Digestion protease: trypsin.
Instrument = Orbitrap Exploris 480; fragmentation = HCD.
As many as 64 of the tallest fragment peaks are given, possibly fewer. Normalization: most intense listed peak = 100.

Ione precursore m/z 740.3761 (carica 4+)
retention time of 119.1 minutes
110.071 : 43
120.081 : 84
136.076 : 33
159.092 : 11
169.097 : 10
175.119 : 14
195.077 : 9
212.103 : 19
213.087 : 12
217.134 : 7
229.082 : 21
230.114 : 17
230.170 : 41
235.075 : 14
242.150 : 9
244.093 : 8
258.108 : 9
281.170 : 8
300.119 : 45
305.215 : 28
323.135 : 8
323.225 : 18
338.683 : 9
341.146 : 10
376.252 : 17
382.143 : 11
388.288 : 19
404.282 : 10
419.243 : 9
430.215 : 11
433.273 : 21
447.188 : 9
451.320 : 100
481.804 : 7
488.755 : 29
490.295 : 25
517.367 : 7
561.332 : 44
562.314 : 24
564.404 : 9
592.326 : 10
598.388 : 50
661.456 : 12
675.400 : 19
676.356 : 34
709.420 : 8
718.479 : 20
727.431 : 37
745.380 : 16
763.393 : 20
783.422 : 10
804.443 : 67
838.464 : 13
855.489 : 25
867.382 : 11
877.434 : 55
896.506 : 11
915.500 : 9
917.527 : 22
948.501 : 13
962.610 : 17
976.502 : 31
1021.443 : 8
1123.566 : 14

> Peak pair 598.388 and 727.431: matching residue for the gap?
The step is 129.043; glutamate (E) has residue mass 129.043 and matches it.

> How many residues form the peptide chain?
Its length is 21 residues.

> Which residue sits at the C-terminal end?
K, that is, lysine.

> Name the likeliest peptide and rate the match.
[TMTpro]-AGGAN[Deamidated]SNVFSM[Oxidation]FEQTQIQEFK[TMTpro] [very high]

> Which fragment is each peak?
451.32: y1, 120.08: imm(F), 877.43: b7, 598.39: y2, 561.33: b4, 727.43: y3, 676.36: b5, 976.50: b8, 305.22: cleaved tag, 855.49: y4, 490.30: b3, 433.27: b2, 763.39: b6, 212.10: QT-18 internal, 376.25: b1, 230.11: QT internal, 745.38: b6-18, 235.08: SM[Oxidation] internal, 1123.57: b9, 838.46: y4-17, 948.50: a8, 382.14: FSM[Oxidation] internal, 242.15: QI internal, 258.11: EQ internal, 419.24: y4-18^2+, 244.09: GAN[Deamidated] internal, 709.42: y3-18

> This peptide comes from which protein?
Myosin regulatory light chain 2, ventricular/cardiac muscle isoform (MYL2, P10916), residues 10 to 30.